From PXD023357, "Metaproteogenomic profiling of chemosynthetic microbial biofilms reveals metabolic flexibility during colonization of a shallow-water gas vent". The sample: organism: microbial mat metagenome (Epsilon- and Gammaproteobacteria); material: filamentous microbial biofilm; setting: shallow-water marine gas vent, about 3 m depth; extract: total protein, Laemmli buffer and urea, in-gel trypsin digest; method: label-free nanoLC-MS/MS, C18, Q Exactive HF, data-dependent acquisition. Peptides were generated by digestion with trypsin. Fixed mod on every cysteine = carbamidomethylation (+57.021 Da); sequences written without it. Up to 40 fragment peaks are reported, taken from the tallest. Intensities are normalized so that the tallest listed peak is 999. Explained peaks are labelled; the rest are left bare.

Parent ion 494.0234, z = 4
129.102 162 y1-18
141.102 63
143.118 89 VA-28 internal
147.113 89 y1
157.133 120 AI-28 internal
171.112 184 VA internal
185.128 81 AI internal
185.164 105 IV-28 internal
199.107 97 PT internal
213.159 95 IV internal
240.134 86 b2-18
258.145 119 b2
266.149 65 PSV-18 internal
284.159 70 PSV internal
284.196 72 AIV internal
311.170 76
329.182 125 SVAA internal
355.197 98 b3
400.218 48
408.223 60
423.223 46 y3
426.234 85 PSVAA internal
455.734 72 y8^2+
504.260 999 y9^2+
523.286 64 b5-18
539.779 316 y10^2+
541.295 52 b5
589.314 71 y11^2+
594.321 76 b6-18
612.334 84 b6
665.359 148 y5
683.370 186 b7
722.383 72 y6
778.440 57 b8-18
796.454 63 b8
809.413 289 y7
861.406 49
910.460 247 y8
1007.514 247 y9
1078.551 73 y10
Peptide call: EKPSVAAIVAPTSGNKFEK 99%
Modifications: none
Theoretical neutral mass: 1972.0629 Da
Bonds covered: 14 of 18
Neutral mass: 1972.064 Da
Order not shown by the fragments: E1-K2, S4-V5, N15-K16, F17-E18